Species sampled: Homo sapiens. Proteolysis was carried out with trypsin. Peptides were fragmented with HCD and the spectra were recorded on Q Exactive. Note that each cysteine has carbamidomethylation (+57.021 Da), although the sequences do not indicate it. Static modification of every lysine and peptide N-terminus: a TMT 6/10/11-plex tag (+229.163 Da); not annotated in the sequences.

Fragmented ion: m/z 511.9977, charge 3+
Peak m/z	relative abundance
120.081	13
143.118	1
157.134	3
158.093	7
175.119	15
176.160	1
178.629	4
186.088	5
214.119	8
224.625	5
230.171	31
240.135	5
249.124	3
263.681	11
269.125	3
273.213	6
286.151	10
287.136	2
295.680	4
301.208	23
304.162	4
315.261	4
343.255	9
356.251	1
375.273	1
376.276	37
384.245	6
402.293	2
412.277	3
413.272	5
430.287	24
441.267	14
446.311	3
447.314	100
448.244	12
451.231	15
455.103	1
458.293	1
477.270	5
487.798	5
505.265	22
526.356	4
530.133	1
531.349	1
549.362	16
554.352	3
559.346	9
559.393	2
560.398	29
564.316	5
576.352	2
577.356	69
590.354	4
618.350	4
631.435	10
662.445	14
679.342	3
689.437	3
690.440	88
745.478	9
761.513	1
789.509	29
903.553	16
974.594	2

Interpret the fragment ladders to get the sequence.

Converting the precursor at m/z 511.9977 (3+) to neutral mass gives 1532.971 Da.

y series read C-terminus first; origin at water plus a proton (19.018):
y1 376.276: +357.258 = K(+229.16)
y2 447.314: +71.038 = A
y3 560.398: +113.084 = L/I
y4 631.435: +71.037 = A
y5 745.478: +114.043 = N
From: last y ion; to: whole peptide (MH+); difference: 788.50 = residues left unassigned

For the b series, read from the N-terminus and start from a proton (1.007):
b1 343.255: +342.248 = L/I with the terminal +229.16
b2 430.287: +87.032 = S
b3 577.356: +147.069 = F
b4 690.440: +113.084 = L/I
b5 789.509: +99.069 = V
b6 903.553: +114.044 = N
b7 974.594: +71.041 = A
Subtracting water and the last b ion from MH+: 541.37 = residues left unassigned

So the match is LSFLVNALAK, and its mass works out to 1532.970 Da. Note that the steps do not separate L from I.

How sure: 99%
Fragment matches:
120.081: imm(F)
158.093: internal NA-CO
186.088: internal NA
214.119: internal VN
230.171: cleaved tag
315.261: a1
343.255: b1
376.276: y1
402.293: a2
412.277: b2-H2O
430.287: b2
447.314: y2
549.362: a3
559.346: b3-H2O
560.398: y3
577.356: b3
631.435: y4
662.445: a4
690.440: b4
745.478: y5
761.513: a5
789.509: b5
903.553: b6
974.594: b7